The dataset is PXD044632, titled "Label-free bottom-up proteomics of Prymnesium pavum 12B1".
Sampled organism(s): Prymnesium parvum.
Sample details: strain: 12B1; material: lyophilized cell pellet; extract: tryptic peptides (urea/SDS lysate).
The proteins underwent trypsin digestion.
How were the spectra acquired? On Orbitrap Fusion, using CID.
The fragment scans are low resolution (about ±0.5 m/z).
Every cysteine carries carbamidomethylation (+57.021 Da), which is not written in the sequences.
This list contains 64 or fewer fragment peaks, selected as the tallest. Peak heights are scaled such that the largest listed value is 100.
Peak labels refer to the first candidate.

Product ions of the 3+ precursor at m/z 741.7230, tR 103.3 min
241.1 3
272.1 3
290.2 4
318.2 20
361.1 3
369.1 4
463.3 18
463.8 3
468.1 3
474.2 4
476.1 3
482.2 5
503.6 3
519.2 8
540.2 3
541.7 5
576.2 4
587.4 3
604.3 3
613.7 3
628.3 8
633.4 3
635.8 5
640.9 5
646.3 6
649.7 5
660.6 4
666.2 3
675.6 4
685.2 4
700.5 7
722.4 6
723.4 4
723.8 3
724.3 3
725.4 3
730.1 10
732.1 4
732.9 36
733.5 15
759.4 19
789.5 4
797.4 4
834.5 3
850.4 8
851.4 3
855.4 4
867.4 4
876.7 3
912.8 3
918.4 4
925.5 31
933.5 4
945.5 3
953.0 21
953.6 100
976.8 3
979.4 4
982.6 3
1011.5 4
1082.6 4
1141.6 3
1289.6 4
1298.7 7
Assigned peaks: 361.1: y3, 463.3: y8^2+, 628.3: b6-18 or y11^2+, 646.3: b6, 700.5: y6, 732.9: y13^2+, 759.4: b7, 789.5: y14^2+, 867.4: b16^2+, 925.5: y8, 945.5: y17^2+, 1082.6: b10, 1141.6: y10, 1298.7: b12
Potential peptides:
  TTMPSQIPLLSEPQPIESVR (90%)
Elemental formula: C97H163N25O32S; Theoretical neutral mass: 2222.1617 Da; Matched intensity: 31%; Bond coverage: 8 of 19; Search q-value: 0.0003; Protein's organism: Prymnesium parvum; Observed mass: 2222.147 Da; Order not shown by the fragments: T1-M3, P4-Q6, P8-L10, S11-E12, P13-Q14, P15-I16, S18-R20